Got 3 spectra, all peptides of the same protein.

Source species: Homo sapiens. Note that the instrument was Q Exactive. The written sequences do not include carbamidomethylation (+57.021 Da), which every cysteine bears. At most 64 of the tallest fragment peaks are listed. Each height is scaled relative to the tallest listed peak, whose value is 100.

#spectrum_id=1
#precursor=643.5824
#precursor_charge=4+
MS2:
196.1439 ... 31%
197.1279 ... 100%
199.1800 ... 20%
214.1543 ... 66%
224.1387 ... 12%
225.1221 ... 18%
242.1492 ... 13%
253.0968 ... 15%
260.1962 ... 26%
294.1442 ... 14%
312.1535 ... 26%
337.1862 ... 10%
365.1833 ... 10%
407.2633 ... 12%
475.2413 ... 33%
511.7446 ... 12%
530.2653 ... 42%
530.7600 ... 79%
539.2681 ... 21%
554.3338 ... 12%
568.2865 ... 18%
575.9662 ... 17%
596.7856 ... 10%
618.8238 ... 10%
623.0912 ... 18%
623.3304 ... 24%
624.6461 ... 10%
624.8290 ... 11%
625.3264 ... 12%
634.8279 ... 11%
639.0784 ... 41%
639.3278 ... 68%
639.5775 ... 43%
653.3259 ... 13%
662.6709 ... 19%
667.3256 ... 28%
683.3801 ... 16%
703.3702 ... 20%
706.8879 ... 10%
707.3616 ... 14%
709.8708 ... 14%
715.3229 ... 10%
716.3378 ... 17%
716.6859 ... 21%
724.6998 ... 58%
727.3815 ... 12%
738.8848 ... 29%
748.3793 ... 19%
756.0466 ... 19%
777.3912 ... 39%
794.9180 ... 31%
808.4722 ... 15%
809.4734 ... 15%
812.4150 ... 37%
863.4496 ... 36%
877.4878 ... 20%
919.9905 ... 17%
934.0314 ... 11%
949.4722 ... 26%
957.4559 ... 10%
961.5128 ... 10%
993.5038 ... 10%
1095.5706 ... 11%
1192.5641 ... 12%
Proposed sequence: QLSAWM(+15.99)LHGLLLDQHEEFFIK [0.99]
Explained peaks:
530.7600: y8-NH3++
639.3278: parent-NH3++++
214.1543: a2
724.6998: y17+++
639.5775: parent-NH3++++ isotope
639.0784: parent-H2O++++
777.3912: y19+++
812.4150: y6
863.4496: y14++
475.2413: y7++
794.9180: y13++
738.8848: b13-H2O++
949.4722: y7
312.1535: b3-NH3
260.1962: y2
539.2681: y8++
662.6709: y16+++
748.3793: y18+++
568.2865: b5-H2O
225.1221: b2-NH3
575.9662: y14+++
919.9905: y15++
683.3801: y5
709.8708: y11++
653.3259: y10++
242.1492: b2
224.1387: b2-H2O
1192.5641: y9
554.3338: y4
407.2633: y3
625.3264: b11-NH3++
511.7446: b9-H2O++
624.8290: b11-H2O++
993.5038: y16++
596.7856: y9++
715.3229: b6-H2O
961.5128: y16-CH4SO++

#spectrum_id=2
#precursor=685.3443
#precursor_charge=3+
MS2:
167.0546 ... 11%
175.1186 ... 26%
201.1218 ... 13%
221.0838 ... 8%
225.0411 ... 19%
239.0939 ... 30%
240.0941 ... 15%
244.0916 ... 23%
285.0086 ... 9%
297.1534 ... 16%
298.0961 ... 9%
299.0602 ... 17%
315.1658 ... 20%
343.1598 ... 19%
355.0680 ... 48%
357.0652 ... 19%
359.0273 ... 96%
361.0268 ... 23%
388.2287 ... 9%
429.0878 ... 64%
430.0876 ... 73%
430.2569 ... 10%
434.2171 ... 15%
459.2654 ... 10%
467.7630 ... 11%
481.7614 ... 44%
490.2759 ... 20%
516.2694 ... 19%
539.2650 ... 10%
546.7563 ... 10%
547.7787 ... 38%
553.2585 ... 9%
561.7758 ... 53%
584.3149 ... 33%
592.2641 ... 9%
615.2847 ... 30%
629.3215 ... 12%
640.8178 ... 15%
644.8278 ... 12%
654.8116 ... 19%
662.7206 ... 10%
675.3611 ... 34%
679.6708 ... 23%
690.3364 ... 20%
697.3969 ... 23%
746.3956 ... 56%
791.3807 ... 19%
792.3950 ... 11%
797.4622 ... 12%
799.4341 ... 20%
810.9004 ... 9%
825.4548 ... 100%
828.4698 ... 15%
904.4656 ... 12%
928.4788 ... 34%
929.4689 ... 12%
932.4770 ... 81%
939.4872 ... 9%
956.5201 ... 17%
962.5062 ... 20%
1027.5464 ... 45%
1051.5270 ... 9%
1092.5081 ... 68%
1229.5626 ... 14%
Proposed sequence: RVQAELQHCWALQMQR [0.99]
Explained peaks:
825.4548: b7
932.4770: y7
1092.5081: y8
746.3956: y6
561.7758: b9++
481.7614: b8++
675.3611: y5
584.3149: b5
615.2847: y9++
175.1186: y1
697.3969: b6
679.6708: parent-NH3+++
690.3364: b11++
962.5062: b8
654.8116: b10++
434.2171: y3
1229.5626: y9
797.4622: a7
546.7563: y8++
298.0961: internal HC
810.9004: b13++
553.2585: b9-NH3++

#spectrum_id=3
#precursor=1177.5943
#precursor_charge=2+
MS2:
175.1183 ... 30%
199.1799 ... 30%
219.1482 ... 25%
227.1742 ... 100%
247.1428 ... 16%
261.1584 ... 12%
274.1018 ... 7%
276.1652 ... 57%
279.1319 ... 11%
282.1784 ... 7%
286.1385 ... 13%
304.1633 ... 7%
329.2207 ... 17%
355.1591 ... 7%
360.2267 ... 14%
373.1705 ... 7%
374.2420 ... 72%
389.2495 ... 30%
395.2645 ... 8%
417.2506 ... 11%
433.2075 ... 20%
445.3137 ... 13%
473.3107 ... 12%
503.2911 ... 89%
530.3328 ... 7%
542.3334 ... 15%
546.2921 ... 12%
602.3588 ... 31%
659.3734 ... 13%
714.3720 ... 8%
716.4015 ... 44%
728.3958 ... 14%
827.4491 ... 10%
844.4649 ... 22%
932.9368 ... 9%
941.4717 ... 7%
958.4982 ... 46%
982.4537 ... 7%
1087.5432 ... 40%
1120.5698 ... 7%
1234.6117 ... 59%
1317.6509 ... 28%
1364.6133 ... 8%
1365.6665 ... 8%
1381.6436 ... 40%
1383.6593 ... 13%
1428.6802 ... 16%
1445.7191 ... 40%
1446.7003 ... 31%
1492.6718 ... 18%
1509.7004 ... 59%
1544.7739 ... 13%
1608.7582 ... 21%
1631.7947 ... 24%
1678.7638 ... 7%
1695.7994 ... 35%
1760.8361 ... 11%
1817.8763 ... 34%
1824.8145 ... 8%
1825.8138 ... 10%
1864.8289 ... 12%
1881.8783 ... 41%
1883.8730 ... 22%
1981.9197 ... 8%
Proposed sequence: ILFVGESVQM(+15.99)FENQNVNLTR [0.99]
Explained peaks:
227.1742: b2
503.2911: y4
374.2420: b3
1509.7004: y12
1234.6117: y10
276.1652: y2
958.4982: y8
716.4015: y6
1881.8783: y16
1381.6436: y11
1087.5432: y9
1445.7191: y12-CH4SO
1695.7994: y14
1817.8763: y16-CH4SO
602.3588: y5
1446.7003: b13-CH4SO
389.2495: y3
199.1799: a2
175.1183: y1
1317.6509: y11-CH4SO
219.1482: internal FV-CO
1631.7947: y14-CH4SO
844.4649: y7
1608.7582: y13
433.2075: internal FVGE
247.1428: internal FV
360.2267: internal LFV
728.3958: b7-H2O
445.3137: a4
659.3734: b6
286.1385: internal VGE
1544.7739: y13-CH4SO
261.1584: internal LF
473.3107: b4
1864.8289: y16-NH3
1760.8361: y15-CH4SO
417.2506: internal LFVG
1364.6133: y11-NH3
1678.7638: y14-NH3
530.3328: b5
1120.5698: b10
274.1018: internal GES
982.4537: y17-NH3++
304.1633: internal FVG
373.1705: internal VGES

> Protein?
Gamma-tubulin complex component 4 (TUBGCP4, Q9UGJ1).

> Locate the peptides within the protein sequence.
QLSAWMLHGLLLDQHEEFFIK (186-206), ILFVGESVQMFENQNVNLTR (276-295), RVQAELQHCWALQMQR (487-502).

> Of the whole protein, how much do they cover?
They cover 9% of the protein, 57 of its 667 residues.